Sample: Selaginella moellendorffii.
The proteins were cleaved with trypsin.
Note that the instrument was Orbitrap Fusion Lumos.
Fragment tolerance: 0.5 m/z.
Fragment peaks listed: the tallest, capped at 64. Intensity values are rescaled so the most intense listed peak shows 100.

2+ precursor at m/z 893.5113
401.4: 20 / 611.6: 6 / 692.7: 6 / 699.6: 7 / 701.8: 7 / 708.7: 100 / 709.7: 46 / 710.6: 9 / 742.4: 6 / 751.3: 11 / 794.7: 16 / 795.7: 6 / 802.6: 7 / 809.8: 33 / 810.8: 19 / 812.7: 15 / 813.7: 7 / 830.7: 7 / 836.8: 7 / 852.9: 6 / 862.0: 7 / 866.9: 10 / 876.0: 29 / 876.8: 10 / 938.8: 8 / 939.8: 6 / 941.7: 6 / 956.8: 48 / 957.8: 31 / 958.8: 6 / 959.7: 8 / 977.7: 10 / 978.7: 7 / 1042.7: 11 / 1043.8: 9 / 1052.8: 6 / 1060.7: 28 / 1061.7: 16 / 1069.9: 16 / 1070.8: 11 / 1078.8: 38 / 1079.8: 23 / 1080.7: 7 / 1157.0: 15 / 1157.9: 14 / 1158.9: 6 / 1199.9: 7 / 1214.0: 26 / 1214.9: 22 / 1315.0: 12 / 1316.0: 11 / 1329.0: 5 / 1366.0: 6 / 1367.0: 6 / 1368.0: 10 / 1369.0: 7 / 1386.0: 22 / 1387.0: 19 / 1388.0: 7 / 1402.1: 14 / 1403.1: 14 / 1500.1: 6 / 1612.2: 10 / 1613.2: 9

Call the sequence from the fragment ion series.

Precursor m/z = 893.5113, charge = 2+, neutral mass = 1785.008 Da.

y ladder, read from the C-terminal end, beginning with water plus a proton (19.018):
y? 401.4: +382.4 = a gap, not read here
y? 611.6: +210.2 = maybe L/I + P; order not shown
y? 708.7: +97.1 = P
y? 809.8: +101.1 = T
y? 956.8: +147.0 = a mass that would fit F, or M(+15.99)
y? 1069.9: +113.1 = L/I
y? 1157.0: +87.1 = S
y? 1214.0: +57.0 = G
y? 1315.0: +101.0 = T
y? 1402.1: +87.1 = S
Gap between the last y ion and the whole peptide (MH+): 383.9 = a gap, not read here

b series, read from the N-terminus, starting from a proton (1.007):
b? 830.7: +829.7 = a gap, not read here
b? 977.7: +147.0 = a mass that would fit F, or M(+15.99)
b? 1078.8: +101.1 = T
b? 1386.0: +307.2 = a gap, not read here
b? 1612.2: +226.2 = maybe E + P, or L/I + L/I; order not shown
Whole peptide (MH+, less water) minus the last b ion: 155.8 = R

That gives <383.9>STGSL<147.0>TP<210.2><226.2>R; these steps do not settle the rest. Any L could be I.

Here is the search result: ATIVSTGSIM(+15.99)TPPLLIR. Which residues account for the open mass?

383.9 = ATIV (calculated 384.237)
147.0 = M(+15.99) (calculated 147.035)
210.2 = PL (calculated 210.137)
226.2 = LI (calculated 226.168)
Calculated mass 1785.007 Da; observed 1785.008 Da.

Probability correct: 99%
Ion assignments: 401.4: y3 | 611.6: y5 | 708.7: y6 | 809.8: y7 | 956.8: y8 | 1069.9: y9 | 1157.0: y10 | 1214.0: y11 | 1315.0: y12 | 1402.1: y13 | 701.8: y13++ | 751.3: y14++ | 830.7: b9 | 977.7: b10 | 1078.8: b11 | 1386.0: b14 | 1612.2: b16 | 938.8: y8-H2O | 1052.8: y9-NH3 | 692.7: y13-H2O++ | 699.6: b8-H2O | 812.7: b9-H2O | 959.7: b10-H2O | 1060.7: b11-H2O | 1368.0: b14-H2O | 802.6: a9 | 709.7: y6 isotope | 810.8: y7 isotope | 813.7: b9-H2O isotope | 957.8: y8 isotope | 978.7: b10 isotope | 1061.7: b11-H2O isotope | 1070.8: y9 isotope | 1079.8: b11 isotope | 1214.9: y11 isotope | 1316.0: y12 isotope | 1387.0: b14 isotope | 1403.1: y13 isotope | 1613.2: b16 isotope